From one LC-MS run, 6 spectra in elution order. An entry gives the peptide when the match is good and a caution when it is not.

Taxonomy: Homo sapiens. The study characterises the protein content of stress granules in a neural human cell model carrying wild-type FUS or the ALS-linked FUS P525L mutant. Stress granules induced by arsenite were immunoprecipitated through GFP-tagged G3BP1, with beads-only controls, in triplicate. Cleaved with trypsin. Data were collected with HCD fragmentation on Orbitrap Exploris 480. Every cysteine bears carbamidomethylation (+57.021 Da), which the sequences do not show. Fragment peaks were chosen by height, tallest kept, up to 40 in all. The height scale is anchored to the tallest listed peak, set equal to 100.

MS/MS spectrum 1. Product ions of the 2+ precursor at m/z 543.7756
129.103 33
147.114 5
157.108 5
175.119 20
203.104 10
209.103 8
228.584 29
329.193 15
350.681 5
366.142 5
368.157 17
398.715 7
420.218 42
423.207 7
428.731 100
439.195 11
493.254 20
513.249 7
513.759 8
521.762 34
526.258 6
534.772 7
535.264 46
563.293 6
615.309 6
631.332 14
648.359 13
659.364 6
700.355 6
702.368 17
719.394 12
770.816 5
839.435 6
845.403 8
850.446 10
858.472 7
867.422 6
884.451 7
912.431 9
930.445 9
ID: TEHAYRPGR
Confidence: near certain
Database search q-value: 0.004 | From protein: Epidermal growth factor-like protein 7 (EGFL7, Q9UHF1)
Peak assignments: {"y1-18": 157.108, "y1": 175.119, "a2": 203.104, "internal-HA": 209.103, "y3": 329.193, "b3": 368.157, "y7-17^2": 420.218, "y7^2": 428.731, "b4": 439.195, "y8^2": 493.254, "precursor-18^2": 534.772, "precursor-17^2": 535.264, "y5-17": 631.332, "y5": 648.359, "y6-17": 702.368, "y6": 719.394, "y7-17": 839.435, "b8": 912.431}

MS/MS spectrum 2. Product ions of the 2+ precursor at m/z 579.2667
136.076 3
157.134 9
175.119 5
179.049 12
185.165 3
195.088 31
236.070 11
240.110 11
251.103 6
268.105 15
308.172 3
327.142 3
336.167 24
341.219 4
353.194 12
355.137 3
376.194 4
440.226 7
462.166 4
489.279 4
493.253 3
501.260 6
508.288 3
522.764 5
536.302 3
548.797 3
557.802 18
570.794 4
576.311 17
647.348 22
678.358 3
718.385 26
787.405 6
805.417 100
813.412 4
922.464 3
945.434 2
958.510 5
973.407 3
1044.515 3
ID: AISVHSTPEGC
Confidence: very likely
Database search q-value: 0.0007 | From protein: Insulin-like growth factor 2 mRNA-binding protein 1 (IGF2BP1, Q9NZI8)
Peak assignments: {"a2": 157.134, "y1": 179.049, "y2": 236.070, "y4": 462.166, "b5": 508.288, "b7-18": 678.358, "b9": 922.464, "y9": 973.407}

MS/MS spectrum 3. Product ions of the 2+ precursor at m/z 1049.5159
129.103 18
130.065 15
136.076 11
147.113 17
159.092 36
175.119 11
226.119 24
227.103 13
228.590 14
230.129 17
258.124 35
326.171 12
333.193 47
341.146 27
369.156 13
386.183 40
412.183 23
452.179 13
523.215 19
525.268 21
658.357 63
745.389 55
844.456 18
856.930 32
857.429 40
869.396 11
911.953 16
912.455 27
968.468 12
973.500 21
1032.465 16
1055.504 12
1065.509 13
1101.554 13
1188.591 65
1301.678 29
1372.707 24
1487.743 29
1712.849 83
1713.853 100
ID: WAQPQDALSQEVSPEVWK
Confidence: near certain
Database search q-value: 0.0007 | From protein: Acylglycerol kinase, mitochondrial (AGK, Q53H12)
Peak assignments: {"y1-18": 129.103, "y1": 147.113, "immonium W": 159.092, "internal-QP": 226.119, "internal-PE": 227.103, "a2": 230.129, "b2": 258.124, "internal-PEV": 326.171, "y2": 333.193, "internal-PQD": 341.146, "b3-17": 369.156, "b3": 386.183, "internal-PQDA": 412.183, "internal-PQDAL": 525.268, "y5": 658.357, "y6": 745.389, "y7": 844.456, "y15^2": 856.930, "y15^2 13C": 857.429, "y16-18^2": 911.953, "y16-18^2 13C": 912.455, "y8": 973.500, "y9": 1101.554, "y10": 1188.591, "y11": 1301.678, "y12": 1372.707, "y13": 1487.743, "y15": 1712.849, "y15 13C": 1713.853}

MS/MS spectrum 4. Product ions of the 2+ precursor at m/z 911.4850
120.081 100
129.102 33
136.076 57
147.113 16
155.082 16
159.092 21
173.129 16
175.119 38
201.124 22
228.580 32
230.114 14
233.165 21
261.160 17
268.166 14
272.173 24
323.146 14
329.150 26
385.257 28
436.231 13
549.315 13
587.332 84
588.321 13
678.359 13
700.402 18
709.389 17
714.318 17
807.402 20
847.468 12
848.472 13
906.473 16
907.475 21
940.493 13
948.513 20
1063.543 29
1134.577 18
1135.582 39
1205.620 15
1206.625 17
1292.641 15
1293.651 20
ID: LLNETLGEVGSPGLLFY
Confidence: toss-up
Peak assignments: {"immonium F": 120.081, "immonium Y": 136.076, "internal-PGL": 268.166, "y2": 329.150, "y6": 709.389, "y10-18": 1063.543}

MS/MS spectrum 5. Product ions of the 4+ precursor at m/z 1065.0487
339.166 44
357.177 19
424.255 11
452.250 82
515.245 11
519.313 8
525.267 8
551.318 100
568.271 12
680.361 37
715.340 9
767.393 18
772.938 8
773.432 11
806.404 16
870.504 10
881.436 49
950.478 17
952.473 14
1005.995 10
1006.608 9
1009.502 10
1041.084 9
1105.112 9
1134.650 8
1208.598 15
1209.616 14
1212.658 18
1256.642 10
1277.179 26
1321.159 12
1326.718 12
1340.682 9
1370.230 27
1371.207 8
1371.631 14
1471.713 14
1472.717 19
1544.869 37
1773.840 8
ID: AQLESWWQDQVPSLSLQFPEQNVPEALQFQLVSTALK at M+2
Confidence: toss-up
Peak assignments: {"y5": 519.313, "b6": 715.340, "y14^2": 772.938, "y10": 1134.650, "b11": 1371.631, "y14": 1544.869}

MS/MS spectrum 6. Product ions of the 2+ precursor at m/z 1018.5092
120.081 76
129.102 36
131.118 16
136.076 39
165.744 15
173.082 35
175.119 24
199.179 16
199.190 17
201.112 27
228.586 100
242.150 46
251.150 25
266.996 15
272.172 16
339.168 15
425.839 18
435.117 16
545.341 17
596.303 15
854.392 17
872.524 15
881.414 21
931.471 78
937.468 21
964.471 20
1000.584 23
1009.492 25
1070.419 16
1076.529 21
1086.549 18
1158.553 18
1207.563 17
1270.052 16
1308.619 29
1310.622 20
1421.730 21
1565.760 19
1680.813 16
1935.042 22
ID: LQLDGSLTMSSSGSLQASPR at M+1
Confidence: very likely
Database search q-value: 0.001 | From protein: Enhancer of mRNA-decapping protein 4 (EDC4, Q6P2E9)
Peak assignments: {"y1": 175.119, "b2": 242.150, "y2": 272.172, "b6-18": 596.303, "precursor-17^2": 1009.492, "y11": 1076.529, "y12": 1207.563, "y13": 1308.619, "y14": 1421.730, "y16": 1565.760, "y17": 1680.813}